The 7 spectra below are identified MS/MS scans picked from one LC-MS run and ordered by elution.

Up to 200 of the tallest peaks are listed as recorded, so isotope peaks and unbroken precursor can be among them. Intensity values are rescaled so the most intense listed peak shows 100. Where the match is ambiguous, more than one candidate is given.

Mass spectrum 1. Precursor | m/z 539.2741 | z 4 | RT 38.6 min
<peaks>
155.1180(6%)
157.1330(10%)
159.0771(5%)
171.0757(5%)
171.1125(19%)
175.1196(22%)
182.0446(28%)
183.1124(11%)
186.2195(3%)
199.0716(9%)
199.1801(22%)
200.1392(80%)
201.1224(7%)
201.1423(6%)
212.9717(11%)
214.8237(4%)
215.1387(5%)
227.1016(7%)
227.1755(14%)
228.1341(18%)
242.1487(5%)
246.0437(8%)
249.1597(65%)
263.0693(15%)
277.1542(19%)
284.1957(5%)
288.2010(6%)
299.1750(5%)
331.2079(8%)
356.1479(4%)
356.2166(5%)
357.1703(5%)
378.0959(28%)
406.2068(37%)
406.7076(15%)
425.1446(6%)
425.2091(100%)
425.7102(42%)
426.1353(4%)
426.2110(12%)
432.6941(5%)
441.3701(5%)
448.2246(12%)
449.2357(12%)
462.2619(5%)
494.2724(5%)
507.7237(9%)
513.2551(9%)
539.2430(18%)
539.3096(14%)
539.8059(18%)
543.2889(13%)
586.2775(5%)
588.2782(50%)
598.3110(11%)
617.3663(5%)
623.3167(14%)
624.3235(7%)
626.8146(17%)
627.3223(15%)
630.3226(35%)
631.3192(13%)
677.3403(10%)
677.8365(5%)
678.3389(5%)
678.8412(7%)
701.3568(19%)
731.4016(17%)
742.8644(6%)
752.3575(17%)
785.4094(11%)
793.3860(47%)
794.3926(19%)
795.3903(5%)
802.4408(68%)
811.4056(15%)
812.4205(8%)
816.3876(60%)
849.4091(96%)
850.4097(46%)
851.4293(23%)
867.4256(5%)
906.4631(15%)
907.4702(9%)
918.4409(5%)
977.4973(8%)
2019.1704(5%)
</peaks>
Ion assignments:
175.1196,y1
449.2357,y3
811.4056,y6
406.2068,y6++
513.2551,y8++
598.3110,y10++
626.8146,y11++
677.3403,y12++
227.1755,b2
356.2166,b3
199.1801,a2
406.7076,y6++ 13C
627.3223,y11++ 13C
677.8365,y12++ 13C
678.3389,y12++ 13C2
678.8412,y12++ 13C3
What it could be:
1. LLEVQM(+15.99)ATGGIVDPQHHHR | 0.90
Calculated mass: 2153.0800 Da
Share of listed intensity explained: 15%
From protein: Epiplakin 1 (EPPK1, A0A3Q1LMV9)
Probably co-isolated: VAIYSPDGVR, 2+, precursor 538.79. Ions: b2 171.1125, b3 284.1957, y3 331.2079, y5 543.2889, y6 630.3226, y7 793.3860, y8 906.4631, y9 977.4973

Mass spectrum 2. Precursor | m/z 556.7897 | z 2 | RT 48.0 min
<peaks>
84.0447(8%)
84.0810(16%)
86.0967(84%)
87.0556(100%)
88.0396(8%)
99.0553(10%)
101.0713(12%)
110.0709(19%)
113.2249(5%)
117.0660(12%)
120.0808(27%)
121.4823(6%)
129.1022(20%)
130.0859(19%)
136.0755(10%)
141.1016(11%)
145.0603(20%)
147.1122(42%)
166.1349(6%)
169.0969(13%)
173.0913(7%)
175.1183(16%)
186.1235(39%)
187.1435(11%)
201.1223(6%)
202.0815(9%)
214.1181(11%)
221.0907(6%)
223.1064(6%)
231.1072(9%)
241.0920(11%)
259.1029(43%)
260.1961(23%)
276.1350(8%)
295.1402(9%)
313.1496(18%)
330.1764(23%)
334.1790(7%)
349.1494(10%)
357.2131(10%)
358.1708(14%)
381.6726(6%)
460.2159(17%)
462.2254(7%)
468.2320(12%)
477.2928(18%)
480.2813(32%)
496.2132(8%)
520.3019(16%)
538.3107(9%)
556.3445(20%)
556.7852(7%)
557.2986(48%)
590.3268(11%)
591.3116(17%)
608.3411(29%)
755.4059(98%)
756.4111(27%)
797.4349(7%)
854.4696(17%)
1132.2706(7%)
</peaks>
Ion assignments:
147.1122,y1
260.1961,y2
480.2813,y4
608.3411,y5
755.4059,y6
854.4696,y7
145.0603,b2
259.1029,b3
358.1708,b4
129.1022,y1-H2O
130.0859,y1-NH3
591.3116,y5-NH3
241.0920,b3-H2O
117.0660,a2
231.1072,a3
330.1764,a4
556.7852,p++
186.1235,int(NV-CO)
202.0815,int(SN)
214.1181,int(NV)
221.0907,int(GY)
276.1350,int(FQ)
349.1494,int(QGY)
84.0447,imm. Q-NH3
84.0810,imm. K-NH3
86.0967,imm. L/I
87.0556,imm. N
101.0713,imm. Q
120.0808,imm. F
136.0755,imm. Y
756.4111,y6 13C
What it could be:
1. GSNVFQGYLK | 0.99
Calculated mass: 1111.5662 Da
Share of listed intensity explained: 70%
From protein: Long-chain-fatty-acid--CoA ligase (ACSL1, A0AAA9TPD6)

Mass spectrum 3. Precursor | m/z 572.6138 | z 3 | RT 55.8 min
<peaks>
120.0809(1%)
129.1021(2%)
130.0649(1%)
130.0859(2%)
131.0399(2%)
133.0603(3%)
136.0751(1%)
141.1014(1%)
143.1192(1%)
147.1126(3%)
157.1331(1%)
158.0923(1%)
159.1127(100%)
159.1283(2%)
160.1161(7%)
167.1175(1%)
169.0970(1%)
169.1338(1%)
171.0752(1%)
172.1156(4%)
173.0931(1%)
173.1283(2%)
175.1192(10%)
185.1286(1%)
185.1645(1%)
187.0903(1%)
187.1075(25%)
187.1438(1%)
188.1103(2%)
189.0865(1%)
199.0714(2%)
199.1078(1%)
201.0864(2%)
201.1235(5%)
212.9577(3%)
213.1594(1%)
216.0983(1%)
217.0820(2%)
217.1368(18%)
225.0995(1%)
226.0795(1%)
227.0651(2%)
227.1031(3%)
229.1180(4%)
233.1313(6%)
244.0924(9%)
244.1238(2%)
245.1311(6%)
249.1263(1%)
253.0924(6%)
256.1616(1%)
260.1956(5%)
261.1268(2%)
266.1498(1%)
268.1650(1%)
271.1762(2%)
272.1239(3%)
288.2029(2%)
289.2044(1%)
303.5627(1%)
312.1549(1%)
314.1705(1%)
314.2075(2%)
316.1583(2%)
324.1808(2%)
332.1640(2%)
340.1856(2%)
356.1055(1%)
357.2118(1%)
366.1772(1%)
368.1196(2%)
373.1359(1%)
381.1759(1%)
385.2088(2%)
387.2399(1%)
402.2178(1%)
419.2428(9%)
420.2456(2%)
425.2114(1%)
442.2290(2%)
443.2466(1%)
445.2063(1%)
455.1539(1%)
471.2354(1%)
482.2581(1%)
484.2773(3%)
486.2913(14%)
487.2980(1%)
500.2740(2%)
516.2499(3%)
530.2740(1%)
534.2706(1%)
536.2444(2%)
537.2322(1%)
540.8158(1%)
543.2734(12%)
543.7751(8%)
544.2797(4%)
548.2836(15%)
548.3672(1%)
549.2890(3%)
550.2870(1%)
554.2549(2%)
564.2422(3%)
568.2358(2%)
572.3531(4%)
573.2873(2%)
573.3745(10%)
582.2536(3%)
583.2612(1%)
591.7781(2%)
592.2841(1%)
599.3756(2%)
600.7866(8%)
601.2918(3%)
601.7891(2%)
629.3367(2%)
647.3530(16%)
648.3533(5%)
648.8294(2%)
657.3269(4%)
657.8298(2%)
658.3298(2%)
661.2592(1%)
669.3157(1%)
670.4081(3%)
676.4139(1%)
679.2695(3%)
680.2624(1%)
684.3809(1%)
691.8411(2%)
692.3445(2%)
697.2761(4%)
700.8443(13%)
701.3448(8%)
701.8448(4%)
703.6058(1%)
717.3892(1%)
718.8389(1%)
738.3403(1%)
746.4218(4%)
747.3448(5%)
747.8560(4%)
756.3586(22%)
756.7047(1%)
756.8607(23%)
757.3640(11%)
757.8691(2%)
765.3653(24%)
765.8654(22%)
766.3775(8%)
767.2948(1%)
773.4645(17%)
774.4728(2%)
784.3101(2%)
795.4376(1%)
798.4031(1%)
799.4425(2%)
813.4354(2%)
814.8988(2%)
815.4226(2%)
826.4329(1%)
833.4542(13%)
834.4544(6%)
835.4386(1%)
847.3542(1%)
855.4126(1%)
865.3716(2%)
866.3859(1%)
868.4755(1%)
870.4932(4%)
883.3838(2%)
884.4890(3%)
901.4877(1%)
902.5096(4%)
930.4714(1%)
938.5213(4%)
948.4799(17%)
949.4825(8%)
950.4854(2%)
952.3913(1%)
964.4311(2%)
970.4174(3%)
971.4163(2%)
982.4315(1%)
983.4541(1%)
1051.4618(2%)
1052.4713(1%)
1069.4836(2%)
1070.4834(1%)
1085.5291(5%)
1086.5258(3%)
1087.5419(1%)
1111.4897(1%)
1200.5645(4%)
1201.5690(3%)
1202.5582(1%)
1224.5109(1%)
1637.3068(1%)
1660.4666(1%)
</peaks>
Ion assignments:
175.1192,y1
288.2029,y2
419.2428,y3
548.2836,y4
647.3530,y5
324.1808,y5++
746.4218,y6
833.4542,y7
948.4799,y8
1085.5291,y9
543.2734,y9++
1200.5645,y10
600.7866,y10++
657.3269,y11++
700.8443,y12++
765.3653,y13++
814.8988,y14++
187.1075,b2
883.3838,b8
970.4174,b9
1069.4836,b10
158.0923,y1-NH3
271.1762,y2-NH3
402.2178,y3-NH3
530.2740,y4-H2O
629.3367,y5-H2O
930.4714,y8-H2O
534.2706,y9-H2O++
591.7781,y10-H2O++
691.8411,y12-H2O++
756.3586,y13-H2O++
169.0970,b2-H2O
865.3716,b8-H2O
952.3913,b9-H2O
1051.4618,b10-H2O
159.1127,a2
173.1283,int(SL-CO)
189.0865,int(ES-CO)
199.0714,int(ES-H2O)
201.1235,int(SL)
217.0820,int(ES)
217.1368,int(MI-CO)
225.0995,int(DH-CO)
229.1180,int(VE)
245.1311,int(MI)
253.0924,int(DH)
366.1772,int(LDH)
368.1196,int(DHD)
455.1539,int(DHDS)
160.1161,a2 13C
188.1103,b2 13C
289.2044,y2 13C
420.2456,y3 13C
543.7751,y9++ 13C
544.2797,y9++ 13C2
549.2890,y4 13C
550.2870,y4 13C2
592.2841,y10-H2O++ 13C
601.2918,y10++ 13C
601.7891,y10++ 13C2
648.3533,y5 13C
657.8298,y11++ 13C
658.3298,y11++ 13C2
692.3445,y12-H2O++ 13C
701.3448,y12++ 13C
701.8448,y12++ 13C2
756.8607,y13-H2O++ 13C
757.3640,y13-H2O++ 13C2
757.8691,y13-H2O++ 13C3
765.8654,y13++ 13C
834.4544,y7 13C
949.4825,y8 13C
950.4854,y8 13C2
971.4163,b9 13C
1052.4713,b10-H2O 13C
1070.4834,b10 13C
1086.5258,y9 13C
1201.5690,y10 13C
What it could be:
1. SVESLDHDSVVEMIR | 0.99
Calculated mass: 1714.8196 Da
Share of listed intensity explained: 67%
From protein: Na(+)/H(+) exchange regulatory cofactor NHE-RF3 (PDZK1, Q3T0X8)

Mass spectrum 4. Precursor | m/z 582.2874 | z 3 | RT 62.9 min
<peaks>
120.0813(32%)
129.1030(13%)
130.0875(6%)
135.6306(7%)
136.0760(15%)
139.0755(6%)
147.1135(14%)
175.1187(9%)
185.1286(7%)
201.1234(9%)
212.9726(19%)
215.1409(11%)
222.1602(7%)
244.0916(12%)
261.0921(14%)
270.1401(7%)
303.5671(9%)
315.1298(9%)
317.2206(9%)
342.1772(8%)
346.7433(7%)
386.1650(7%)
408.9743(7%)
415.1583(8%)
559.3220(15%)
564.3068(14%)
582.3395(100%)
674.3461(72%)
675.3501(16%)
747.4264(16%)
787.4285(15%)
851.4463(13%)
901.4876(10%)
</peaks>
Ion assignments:
147.1135,y1
317.2206,y3
559.3220,y5
674.3461,y6
787.4285,y7
901.4876,y8
244.0916,b3
129.1030,y1-H2O
130.0875,y1-NH3
342.1772,int(LNN)
415.1583,int(DNQG)
675.3501,y6 13C
What it could be:
1. GGEMEILNNIDNQGIK | 0.90
Calculated mass: 1743.8461 Da
Share of listed intensity explained: 38%
From protein: IQ motif containing GTPase activating protein 2 (IQGAP2, A0AAA9TLU6)

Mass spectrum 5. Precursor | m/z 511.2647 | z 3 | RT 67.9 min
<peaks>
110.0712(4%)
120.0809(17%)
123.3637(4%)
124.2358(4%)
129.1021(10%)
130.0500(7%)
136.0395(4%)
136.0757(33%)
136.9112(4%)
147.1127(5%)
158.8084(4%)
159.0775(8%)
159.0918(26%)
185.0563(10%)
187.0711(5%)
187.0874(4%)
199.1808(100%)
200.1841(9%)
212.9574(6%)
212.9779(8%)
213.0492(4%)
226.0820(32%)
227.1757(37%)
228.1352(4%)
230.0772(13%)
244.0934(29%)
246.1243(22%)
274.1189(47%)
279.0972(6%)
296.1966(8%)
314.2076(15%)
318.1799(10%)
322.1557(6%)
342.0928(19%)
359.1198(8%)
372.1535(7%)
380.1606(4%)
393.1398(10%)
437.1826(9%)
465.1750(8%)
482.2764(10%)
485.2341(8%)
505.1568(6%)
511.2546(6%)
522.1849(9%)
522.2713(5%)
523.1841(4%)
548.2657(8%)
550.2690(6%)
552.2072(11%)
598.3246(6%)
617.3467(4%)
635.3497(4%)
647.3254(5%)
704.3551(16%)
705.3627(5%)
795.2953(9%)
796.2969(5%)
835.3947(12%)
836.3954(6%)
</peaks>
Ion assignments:
147.1127,y1
548.2657,y5
704.3551,y7
835.3947,y8
187.0711,b2
372.1535,b4
485.2341,b5
129.1021,y1-H2O
159.0775,a2
705.3627,y7 13C
836.3954,y8 13C
What it could be:
1. DAANILVMGVENSAK | 0.90
Calculated mass: 1530.7712 Da
Share of listed intensity explained: 12%
From protein: Required for meiotic nuclear division 1 homolog (RMND1, F1MS81)

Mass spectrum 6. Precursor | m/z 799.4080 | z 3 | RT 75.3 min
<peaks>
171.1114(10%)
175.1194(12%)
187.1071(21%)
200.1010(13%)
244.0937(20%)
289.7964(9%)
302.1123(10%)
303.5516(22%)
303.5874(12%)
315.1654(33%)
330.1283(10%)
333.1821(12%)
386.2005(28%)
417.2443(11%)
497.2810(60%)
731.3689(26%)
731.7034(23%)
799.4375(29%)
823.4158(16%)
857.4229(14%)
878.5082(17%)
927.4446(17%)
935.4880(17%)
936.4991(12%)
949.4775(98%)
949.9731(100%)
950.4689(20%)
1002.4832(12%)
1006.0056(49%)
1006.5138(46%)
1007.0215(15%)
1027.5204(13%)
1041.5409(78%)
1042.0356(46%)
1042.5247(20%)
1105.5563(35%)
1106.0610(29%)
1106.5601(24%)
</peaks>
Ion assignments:
175.1194,y1
333.1821,y3
878.5082,y8
497.2810,y9++
949.4775,y17++
1006.0056,y18++
1041.5409,y19++
1105.5563,y20++
187.1071,b2
315.1654,b3
386.2005,b4
171.1114,int(LG)
200.1010,int(QA)
949.9731,y17++ 13C
950.4689,y17++ 13C2
1006.5138,y18++ 13C
1007.0215,y18++ 13C2
1042.0356,y19++ 13C
1106.0610,y20++ 13C
1106.5601,y20++ 13C2
What it could be:
1. SVQALGQTFARDEDLTAFLASR | 0.90
Calculated mass: 2395.2132 Da
Share of listed intensity explained: 72%
From protein: Protein amnionless (AMN, F1MQD9)

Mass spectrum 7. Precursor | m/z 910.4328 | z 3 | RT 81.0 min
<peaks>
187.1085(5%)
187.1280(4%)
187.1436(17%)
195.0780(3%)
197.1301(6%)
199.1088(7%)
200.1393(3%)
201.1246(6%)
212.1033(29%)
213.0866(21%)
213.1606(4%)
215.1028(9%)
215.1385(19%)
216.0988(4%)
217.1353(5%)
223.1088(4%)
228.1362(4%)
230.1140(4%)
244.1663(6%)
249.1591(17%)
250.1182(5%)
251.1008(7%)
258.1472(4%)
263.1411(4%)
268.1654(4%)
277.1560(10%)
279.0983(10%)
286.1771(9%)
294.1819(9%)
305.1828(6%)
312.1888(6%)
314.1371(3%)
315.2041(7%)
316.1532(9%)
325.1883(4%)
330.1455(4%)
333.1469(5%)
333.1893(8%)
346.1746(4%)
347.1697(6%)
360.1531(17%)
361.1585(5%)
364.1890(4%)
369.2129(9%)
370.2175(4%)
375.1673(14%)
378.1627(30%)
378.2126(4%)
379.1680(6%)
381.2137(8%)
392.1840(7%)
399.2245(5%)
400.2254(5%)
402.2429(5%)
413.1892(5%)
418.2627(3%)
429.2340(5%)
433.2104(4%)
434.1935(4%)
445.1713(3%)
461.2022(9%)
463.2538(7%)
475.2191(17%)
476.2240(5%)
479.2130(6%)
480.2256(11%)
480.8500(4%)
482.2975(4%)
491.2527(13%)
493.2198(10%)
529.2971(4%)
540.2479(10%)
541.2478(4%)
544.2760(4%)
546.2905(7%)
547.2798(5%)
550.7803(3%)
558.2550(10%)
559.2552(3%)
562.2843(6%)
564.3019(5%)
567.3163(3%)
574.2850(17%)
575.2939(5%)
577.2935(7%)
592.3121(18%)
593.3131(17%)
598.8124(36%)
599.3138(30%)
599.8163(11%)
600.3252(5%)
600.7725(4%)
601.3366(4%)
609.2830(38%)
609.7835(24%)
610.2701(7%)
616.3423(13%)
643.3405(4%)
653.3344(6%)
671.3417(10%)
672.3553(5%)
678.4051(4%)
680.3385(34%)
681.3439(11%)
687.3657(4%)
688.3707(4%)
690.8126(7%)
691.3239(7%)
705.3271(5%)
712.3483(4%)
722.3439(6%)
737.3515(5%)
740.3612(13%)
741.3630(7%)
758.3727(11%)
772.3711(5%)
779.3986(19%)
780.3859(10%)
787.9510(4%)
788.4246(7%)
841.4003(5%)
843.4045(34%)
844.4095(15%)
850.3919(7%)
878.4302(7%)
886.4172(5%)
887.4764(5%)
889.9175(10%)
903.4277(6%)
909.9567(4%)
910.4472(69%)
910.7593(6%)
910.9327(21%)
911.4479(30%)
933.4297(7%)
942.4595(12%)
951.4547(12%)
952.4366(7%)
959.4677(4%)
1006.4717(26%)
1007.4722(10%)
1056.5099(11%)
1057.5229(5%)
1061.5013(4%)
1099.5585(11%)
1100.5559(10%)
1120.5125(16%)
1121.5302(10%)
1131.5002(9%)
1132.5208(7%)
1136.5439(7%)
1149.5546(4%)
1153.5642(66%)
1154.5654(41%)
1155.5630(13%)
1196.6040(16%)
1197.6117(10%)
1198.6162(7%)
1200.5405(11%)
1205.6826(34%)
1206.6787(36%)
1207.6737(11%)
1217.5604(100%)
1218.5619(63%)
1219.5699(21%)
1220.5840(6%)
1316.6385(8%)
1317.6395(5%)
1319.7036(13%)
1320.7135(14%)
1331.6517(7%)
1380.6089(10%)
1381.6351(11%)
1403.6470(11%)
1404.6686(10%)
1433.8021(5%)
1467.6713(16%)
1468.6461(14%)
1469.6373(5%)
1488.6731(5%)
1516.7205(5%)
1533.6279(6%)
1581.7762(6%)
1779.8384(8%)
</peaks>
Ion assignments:
333.1893,y3
480.2256,y4
680.3385,y6
843.4045,y7
1006.4717,y8
1120.5125,y9
1217.5604,y10
609.2830,y10++
1380.6089,y11
690.8126,y11++
1467.6713,y12
841.4003,y14++
889.9175,y15++
215.1028,b2
378.1627,b3
491.2527,b4
951.4547,b8
1149.5546,b10
616.3423,y6-CH4SO
1056.5099,y9-CH4SO
1153.5642,y10-CH4SO
1200.5405,y10-NH3
600.7725,y10-NH3++
360.1531,b3-H2O
574.2850,b5-H2O
671.3417,b6-H2O
933.4297,b8-H2O
1331.6517,b12-H2O
187.1085,a2
463.2538,a4
314.1371,int(TPD)
346.1746,int(FPT)
364.1890,int(LSY)
375.1673,int(YPN)
392.1840,int(DYL)
399.2245,int(PTLS)
461.2022,int(TPDF)
558.2550,int(PDFPT)
562.2843,int(PTLSY)
361.1585,b3-H2O 13C
379.1680,b3 13C
559.2552,int(PDFPT) 13C
575.2939,b5-H2O 13C
609.7835,y10++ 13C
681.3439,y6 13C
844.4095,y7 13C
1007.4722,y8 13C
1154.5654,y10-CH4SO 13C
1155.5630,y10-CH4SO 13C2
1218.5619,y10 13C
1219.5699,y10 13C2
1220.5840,y10 13C3
What it could be:
1. VDYLTPDFPTLSYPNYYSLM(+15.99)TGR | 0.99
Calculated mass: 2728.2731 Da
Share of listed intensity explained: 42%
From protein: Glycerophosphocholine choline phosphodiesterase ENPP6 (ENPP6, F1N5C8)

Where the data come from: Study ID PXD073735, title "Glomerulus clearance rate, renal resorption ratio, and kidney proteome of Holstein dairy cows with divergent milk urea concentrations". Sample organism: Bos taurus. Kidney cortex and medulla powder was lysed, separated by SDS-PAGE, and each lane cut into 10 slices for in-gel trypsin digestion. Peptides were run on EASY-nLC 1200 C18 nanoLC with a Q Exactive HF Orbitrap; slice data merged per animal. Sample conditions: strain: German Holstein; material: kidney cortex and medulla; medium: total mixed ration, 15% crude protein. Peptides were generated by digestion with trypsin. MS/MS acquired on Q Exactive HF.